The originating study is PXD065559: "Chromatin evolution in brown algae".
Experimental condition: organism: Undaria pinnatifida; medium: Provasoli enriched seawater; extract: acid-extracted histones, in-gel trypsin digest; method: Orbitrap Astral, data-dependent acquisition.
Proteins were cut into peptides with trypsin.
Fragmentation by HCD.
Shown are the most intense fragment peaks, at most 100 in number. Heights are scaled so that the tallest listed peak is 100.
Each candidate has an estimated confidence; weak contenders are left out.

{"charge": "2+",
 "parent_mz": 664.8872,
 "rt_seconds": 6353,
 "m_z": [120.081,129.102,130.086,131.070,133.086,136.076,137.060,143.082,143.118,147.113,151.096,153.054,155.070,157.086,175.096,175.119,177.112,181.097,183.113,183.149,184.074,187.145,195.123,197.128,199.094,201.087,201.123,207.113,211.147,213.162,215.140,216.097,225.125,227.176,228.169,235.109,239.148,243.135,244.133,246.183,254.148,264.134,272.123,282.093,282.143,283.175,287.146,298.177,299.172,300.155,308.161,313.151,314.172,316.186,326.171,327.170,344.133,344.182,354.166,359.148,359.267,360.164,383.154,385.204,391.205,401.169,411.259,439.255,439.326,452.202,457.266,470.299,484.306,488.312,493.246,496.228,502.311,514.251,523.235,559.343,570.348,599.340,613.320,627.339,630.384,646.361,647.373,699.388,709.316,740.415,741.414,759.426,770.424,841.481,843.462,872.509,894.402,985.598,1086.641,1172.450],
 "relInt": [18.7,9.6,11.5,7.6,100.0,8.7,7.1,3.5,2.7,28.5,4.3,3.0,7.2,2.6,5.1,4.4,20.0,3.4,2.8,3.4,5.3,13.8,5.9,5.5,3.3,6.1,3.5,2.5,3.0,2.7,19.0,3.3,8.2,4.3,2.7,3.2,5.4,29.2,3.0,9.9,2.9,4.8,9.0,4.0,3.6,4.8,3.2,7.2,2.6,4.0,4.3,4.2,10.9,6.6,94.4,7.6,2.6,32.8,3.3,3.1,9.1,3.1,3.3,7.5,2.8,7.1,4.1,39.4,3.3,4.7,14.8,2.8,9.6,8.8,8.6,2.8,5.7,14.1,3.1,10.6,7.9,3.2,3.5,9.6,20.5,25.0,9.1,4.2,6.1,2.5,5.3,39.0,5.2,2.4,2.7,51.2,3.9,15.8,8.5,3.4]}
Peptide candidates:
1. (fo)-TLTLLEAAELVK (confidence 90%)
PTMs: formylation on the N-terminus; Chemical formula: C60H105N13O20; Mass error: -0.0 ppm; Bond coverage: 10 of 11; Source protein: 50S ribosomal protein L12 (rpl12, A0A6B7II65); Position in protein: 14-25; Neutral mass: 1327.760 Da; Stretches of unproven order: T1-L2
Labelled peaks: 326.171 [b3-H2O], 872.509 [y8], 439.255 [b4-H2O], 759.426 [y7], 344.182 [b3], 243.135 [b2], 147.113 [y1], 630.384 [y6], 215.140 [a2], 985.598 [y9], 457.266 [b4], 130.086 [y1-NH3], 314.172 [int(LEA)], 559.343 [y5], 246.183 [y2], 129.102 [y1-H2O], 359.267 [y3], 272.123 [int(EAA)], 488.312 [y4], 1086.641 [y10], 225.125 [b2-H2O], 570.348 [b5], 401.169 [int(EAAE)], 316.186 [a3], 201.087 [int(EA)], 741.414 [y7-H2O], 770.424 [b7], 227.176 [int(LL)], 699.388 [b6], 143.082 [int(AA)], 470.299 [y4-H2O], 213.162 [int(LV)], 841.481 [b8]